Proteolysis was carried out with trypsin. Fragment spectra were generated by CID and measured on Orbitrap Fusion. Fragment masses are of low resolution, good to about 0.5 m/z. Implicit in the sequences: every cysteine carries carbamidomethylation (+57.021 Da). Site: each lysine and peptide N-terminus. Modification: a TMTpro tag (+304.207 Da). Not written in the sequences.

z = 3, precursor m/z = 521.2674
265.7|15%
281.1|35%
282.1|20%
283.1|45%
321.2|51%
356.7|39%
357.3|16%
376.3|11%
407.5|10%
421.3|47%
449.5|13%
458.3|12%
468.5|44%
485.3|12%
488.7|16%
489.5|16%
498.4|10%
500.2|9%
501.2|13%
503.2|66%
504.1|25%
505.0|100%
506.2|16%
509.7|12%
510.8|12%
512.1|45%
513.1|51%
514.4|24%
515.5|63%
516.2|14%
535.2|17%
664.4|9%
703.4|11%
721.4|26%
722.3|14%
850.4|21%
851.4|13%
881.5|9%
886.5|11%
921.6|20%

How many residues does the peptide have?
12 residues long.

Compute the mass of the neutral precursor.
Mass (neutral) 1560.780 Da, computed as (m/z − 1.00728) × 3.

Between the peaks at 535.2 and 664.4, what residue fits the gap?
Peak-to-peak difference 129.2; matches glutamate (E), residue mass 129.0.

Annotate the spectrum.
b3^2 (321.2); b4^2 (356.7); b1 (376.3); b5^2 (421.3); a2 (485.3); b2 (513.1); parent-18^3 (515.5); y5 (535.2); y6 (664.4); y7 (721.4); y7 M+1 (722.3); y8 (850.4); y8 M+1 (851.4); y9 (921.6)

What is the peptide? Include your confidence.
AHQAEGESSSVR, very strong

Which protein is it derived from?
Centrosomal protein of 135 kDa (CEP135, Q66GS9), residues 897 to 908.

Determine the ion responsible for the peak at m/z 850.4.
mz=850.4; ion=y8; description=the last 8 residues (EGESSSVR), charge 1+

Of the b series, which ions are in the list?
b1, b2, b3, b4 and b5.

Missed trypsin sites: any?
No missed cleavages.